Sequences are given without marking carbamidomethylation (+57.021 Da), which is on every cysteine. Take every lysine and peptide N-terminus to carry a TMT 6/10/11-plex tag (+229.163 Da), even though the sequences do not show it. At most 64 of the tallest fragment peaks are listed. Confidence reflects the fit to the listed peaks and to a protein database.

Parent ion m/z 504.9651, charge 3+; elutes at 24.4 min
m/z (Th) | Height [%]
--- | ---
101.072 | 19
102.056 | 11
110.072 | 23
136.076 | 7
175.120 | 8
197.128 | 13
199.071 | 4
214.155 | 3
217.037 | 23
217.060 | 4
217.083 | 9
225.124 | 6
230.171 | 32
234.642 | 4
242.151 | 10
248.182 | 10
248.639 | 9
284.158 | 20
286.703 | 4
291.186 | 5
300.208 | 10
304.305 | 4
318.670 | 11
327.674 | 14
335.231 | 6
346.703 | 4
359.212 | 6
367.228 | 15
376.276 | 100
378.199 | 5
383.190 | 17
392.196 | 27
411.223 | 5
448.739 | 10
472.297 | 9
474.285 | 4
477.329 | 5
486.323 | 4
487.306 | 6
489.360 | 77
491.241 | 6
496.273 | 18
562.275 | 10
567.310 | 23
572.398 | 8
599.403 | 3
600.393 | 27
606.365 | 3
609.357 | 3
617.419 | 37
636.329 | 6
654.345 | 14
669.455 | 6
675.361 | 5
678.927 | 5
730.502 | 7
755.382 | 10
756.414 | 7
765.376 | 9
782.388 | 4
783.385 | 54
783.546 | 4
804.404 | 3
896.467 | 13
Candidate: HEASELQIK, 0.99
Formula: C61[13C]8H115N15[15N]2O20
Precursor error: +1.4 ppm
Matched intensity: 73%
Bonds covered: 8 of 8
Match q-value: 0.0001
Residues the ladder does not order: none
Fragment matches:
ion	m/z
y1	376.276
y2	489.360
y3	617.419
y4	730.502
b1	367.228
b2	496.273
b2^2	248.639
b3	567.310
b3^2	284.158
b4	654.345
b4^2	327.674
b5	783.385
b5^2	392.196
b6	896.467
b6^2	448.739
y3-17	600.393
b4-18	636.329
b4-18^2	318.670
b5-18	765.376
b5-18^2	383.190
SE-18 internal	199.071
LQ-28 internal	214.155
SE internal	217.083
LQ internal	242.151
immonium Q	101.072
immonium E	102.056
immonium H	110.072
tag ion	230.171

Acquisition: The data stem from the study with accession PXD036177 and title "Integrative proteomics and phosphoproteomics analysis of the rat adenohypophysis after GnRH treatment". This one is from Rattus norvegicus. Sample conditions: material: adenohypophysis; multiplexed conditions: negative control and GnRH (gonadorelin) treated. Digested with trypsin. Fragmentation: HCD; instrument: Q Exactive HF.